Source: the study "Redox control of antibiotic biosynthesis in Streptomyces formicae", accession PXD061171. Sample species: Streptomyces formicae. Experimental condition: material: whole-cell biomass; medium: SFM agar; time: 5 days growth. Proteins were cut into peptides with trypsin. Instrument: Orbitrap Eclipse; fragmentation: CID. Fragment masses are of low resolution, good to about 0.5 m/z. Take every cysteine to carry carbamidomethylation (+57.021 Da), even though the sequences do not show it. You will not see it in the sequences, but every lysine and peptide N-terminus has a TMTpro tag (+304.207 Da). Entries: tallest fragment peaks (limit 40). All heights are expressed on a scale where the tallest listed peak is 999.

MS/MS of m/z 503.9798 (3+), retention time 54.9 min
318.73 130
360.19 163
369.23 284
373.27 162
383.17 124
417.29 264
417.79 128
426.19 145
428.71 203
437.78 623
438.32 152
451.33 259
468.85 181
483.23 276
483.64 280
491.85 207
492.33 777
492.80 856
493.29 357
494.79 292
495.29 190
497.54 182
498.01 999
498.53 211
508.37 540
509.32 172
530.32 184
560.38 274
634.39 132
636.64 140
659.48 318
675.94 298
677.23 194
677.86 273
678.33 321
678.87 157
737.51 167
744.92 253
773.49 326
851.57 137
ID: AIAVNTQGK
Confidence: 0.99
Modified residues: only the fixed ones
Elemental formula: C54[13C]14H118N14[15N]4O19
Calculated mass: 1508.9172 Da
Cleavages seen: 6 of 8
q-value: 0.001
From protein: Tellurium resistance protein TerD (KY5_3687, A0A291QB67)
Precursor neutral mass: 1508.918 Da
Fragment annotation:
318.73 130 y3^2
360.19 163 unassigned
369.23 284 y4^2
373.27 162 unassigned
383.17 124 unassigned
417.29 264 unassigned
417.79 128 unassigned
426.19 145 y5^2
428.71 203 unassigned
437.78 623 b6^2
438.32 152 unassigned
451.33 259 y1
468.85 181 unassigned
483.23 276 unassigned
483.64 280 unassigned
491.85 207 unassigned
492.33 777 unassigned
492.80 856 b7-H2O^2
493.29 357 unassigned
494.79 292 unassigned
495.29 190 unassigned
497.54 182 unassigned
498.01 999 precursor-H2O^3
498.53 211 unassigned
508.37 540 y2
509.32 172 y2+i
530.32 184 b8^2
560.38 274 b3
634.39 132 unassigned
636.64 140 unassigned
659.48 318 b4
675.94 298 unassigned
677.23 194 unassigned
677.86 273 unassigned
678.33 321 unassigned
678.87 157 unassigned
737.51 167 y4
744.92 253 unassigned
773.49 326 b5
851.57 137 y5